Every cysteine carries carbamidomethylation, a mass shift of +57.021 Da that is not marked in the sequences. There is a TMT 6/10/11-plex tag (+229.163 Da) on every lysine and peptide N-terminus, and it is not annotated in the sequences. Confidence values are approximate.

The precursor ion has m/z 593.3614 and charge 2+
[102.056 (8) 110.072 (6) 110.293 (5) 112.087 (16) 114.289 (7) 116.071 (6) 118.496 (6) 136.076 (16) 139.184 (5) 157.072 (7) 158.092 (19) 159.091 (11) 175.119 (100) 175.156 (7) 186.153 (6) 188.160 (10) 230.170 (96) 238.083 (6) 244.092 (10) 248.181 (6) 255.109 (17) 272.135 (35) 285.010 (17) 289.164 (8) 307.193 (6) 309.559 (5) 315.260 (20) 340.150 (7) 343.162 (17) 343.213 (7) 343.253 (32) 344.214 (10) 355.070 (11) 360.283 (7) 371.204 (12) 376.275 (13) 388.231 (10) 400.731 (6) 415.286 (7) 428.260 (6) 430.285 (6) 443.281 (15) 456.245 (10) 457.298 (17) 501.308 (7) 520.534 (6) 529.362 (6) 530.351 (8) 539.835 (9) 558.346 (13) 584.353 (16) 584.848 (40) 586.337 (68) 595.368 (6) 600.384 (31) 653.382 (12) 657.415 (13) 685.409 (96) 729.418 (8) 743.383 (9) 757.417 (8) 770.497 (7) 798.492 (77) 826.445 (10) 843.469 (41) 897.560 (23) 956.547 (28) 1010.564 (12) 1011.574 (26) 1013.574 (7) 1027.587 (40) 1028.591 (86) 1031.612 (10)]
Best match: LNEVIVNR (secure)
Modifications: only the fixed ones | Chemical formula: C49[13C]4H93N14[15N]O15 | Theoretical neutral mass: 1184.7080 Da | Intensity explained: 62% | Backbone bonds with an ion: 7 of 7 | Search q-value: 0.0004 | Source protein: Solute carrier family 12 member 4 (SLC12A4, A0A3Q2U2M5) | Protein positions: 1078-1085 | Species: Gallus gallus | Measured neutral mass: 1184.708 Da | Residues whose order the peaks leave open: none
Assigned peaks: 175.119 is y1 | 289.164 is y2 | 388.231 is y3 | 501.308 is y4 | 600.384 is y5 | 729.418 is y6 | 843.469 is y7 | 343.253 is b1 | 457.298 is b2 | 586.337 is b3 | 685.409 is b4 | 798.492 is b5 | 897.560 is b6 | 158.092 is y1-NH3 | 272.135 is y2-NH3 | 371.204 is y3-NH3 | 826.445 is y7-NH3 | 315.260 is a1 | 558.346 is a3 | 657.415 is a4 | 770.497 is a5 | 584.353 is prec-H2O++ | 584.848 is prec-NH3++ | 244.092 is int NE | 343.162 is int NEV | 456.245 is int NEVI | 102.056 is imm(E) | 112.087 is imm(R-NH3) | 230.170 is cleaved tag

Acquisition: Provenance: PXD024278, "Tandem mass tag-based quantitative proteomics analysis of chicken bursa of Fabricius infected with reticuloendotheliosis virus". Sample: Gallus gallus. Recorded for this sample: strain: specific-pathogen-free chicken; material: bursa of Fabricius; fraction: 5. Proteins were cut into peptides with trypsin. The instrument in this experiment was Q Exactive Plus; ions were fragmented by HCD.